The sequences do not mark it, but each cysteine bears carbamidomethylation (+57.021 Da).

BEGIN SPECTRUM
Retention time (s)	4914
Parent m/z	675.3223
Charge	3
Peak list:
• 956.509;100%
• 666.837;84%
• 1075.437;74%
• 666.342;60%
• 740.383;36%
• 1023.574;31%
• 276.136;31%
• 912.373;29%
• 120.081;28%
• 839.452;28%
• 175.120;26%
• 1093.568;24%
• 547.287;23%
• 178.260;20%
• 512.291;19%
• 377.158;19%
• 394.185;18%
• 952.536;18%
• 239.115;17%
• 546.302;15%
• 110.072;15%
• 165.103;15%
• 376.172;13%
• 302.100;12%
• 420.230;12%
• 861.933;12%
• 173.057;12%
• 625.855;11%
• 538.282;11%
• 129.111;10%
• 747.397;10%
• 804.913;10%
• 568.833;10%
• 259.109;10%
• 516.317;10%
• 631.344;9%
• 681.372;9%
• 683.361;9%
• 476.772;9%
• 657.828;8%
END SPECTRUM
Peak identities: 175.12 (y(1)); 546.30 (y(5)); 683.36 (y(6)); 740.38 (y(7)); 839.45 (y(8)); 420.23 (y(8)(2+)); 952.54 (y(9)); 476.77 (y(9)(2+)); 1023.57 (y(10)); 512.29 (y(10)(2+)); 568.83 (y(11)(2+)); 625.86 (y(12)(2+)); 747.40 (y(14)(2+)); 804.91 (y(15)(2+)); 861.93 (y(16)(2+)); 173.06 (b(2)); 302.10 (b(3)); 681.37 (y(13)-NH3(2+)); 110.07 (Imm-H)
Putative IDs:
* DGENDDQNIAIVGHGVTNR (prob. 0.99)
Formula: C81H130N28O33; Theoretical neutral mass: 2022.9355 Da; Cleavages seen: 13 of 18; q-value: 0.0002; Taxon: Rhizobium etli; Measured neutral mass: 2022.945 Da; Stretches of unproven order: D1-G2, D6-Q7, G15-N18
Apparently also in the isolation window: QQHPIDDILDR, charge 2, m/z 675.35; its peaks: 394.19 (b(3)); 516.32 (y(4)); 631.34 (y(5)); 956.51 (y(8)); 1093.57 (y(9))

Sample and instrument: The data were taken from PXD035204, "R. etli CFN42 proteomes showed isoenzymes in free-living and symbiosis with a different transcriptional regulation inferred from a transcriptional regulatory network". Taxonomy: Rhizobium etli CFN 42. The sample: strain: CFN42; material: bacteroids from root nodules; setting: symbiosis with Phaseolus vulgaris; time: 18 days post-inoculation. Proteins were digested with trypsin. MS/MS on LTQ, fragmentation by HCD.